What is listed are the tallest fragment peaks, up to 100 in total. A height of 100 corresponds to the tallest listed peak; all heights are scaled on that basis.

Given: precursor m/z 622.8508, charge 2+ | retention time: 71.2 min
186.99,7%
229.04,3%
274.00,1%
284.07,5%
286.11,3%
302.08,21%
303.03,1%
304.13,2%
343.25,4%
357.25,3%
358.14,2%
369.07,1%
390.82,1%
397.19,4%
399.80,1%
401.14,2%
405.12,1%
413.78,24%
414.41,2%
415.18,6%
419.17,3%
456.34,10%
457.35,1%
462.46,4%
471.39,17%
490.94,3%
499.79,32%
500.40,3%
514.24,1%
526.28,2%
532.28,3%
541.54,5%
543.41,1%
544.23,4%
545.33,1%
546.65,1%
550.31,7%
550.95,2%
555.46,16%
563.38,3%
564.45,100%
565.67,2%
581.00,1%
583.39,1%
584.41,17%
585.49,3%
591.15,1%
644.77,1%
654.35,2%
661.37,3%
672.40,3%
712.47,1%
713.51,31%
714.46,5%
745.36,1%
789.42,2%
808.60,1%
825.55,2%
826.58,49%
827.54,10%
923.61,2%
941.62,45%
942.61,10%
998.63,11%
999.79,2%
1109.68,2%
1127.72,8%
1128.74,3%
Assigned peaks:
286.11 y3-H2O
304.13 y3
343.25 b1
401.14 y4-H2O
419.17 y4
456.34 b2
457.35 b2 isotope
532.28 y5
584.41 b3
585.49 b3 isotope
661.37 y6
713.51 b4
714.46 b4 isotope
789.42 y7
826.58 b5
827.54 b5 isotope
941.62 b6
942.61 b6 isotope
998.63 b7
999.79 b7 isotope
1127.72 b8
1128.74 b8 isotope
Suggested sequence: [TMT6plex]-ILQELDGEV
P(correct): 0.99
Could also be: nothing close
PTMs: a TMT 6/10/11-plex tag on the N-terminus
Chemical formula: C52[13C]4H94N11[15N]O19
Error: +0.6 ppm
Share of listed intensity explained: 43%
Cleavages seen: 8 of 8
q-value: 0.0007
Protein: Uncharacterized protein (PCAL00307_LOCUS15564, A0A7S4EAF6)
Taxon: Pelagomonas calceolata

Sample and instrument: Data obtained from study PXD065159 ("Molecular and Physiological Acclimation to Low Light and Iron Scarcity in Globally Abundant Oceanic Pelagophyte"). Species: Pelagomonas calceolata. The sample: strain: CCMP1756; material: cells; medium: Aquil synthetic seawater; mixed conditions: iron replete, deplete and resupply at high and low light, day and night, plus pooled reference; fraction: 3. Enzyme: trypsin. Instrument used: LTQ Orbitrap Velos. Fragmentation used: CID. Fragment tolerance: 0.5 m/z.